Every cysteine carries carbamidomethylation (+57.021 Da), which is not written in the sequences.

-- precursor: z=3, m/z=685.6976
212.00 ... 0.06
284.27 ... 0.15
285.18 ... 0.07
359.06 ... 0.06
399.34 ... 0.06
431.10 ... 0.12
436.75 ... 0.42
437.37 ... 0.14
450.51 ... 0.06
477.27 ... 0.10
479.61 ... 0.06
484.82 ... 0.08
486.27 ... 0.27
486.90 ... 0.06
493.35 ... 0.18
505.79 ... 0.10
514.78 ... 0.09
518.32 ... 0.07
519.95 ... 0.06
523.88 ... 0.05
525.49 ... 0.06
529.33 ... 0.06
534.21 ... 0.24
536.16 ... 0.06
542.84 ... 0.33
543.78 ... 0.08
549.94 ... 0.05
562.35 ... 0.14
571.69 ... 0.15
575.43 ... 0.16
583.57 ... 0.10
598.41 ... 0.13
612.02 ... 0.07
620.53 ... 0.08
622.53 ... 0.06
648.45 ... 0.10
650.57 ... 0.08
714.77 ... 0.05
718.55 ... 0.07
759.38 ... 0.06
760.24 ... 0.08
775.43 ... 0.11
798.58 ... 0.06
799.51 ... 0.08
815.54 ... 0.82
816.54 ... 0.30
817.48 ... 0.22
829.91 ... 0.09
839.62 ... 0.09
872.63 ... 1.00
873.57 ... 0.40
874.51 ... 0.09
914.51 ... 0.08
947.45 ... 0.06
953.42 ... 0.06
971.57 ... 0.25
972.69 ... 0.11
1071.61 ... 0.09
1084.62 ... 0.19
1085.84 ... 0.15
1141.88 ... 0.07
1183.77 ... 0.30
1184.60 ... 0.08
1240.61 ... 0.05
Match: no reliable match
Observed mass: 2054.071 Da

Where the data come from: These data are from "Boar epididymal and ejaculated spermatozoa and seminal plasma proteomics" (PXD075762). The sample is from Sus scrofa domesticus. Digestion: trypsin. How were the spectra acquired? On LTQ Orbitrap Velos, using CID. The fragment scans are low resolution (about ±0.5 m/z).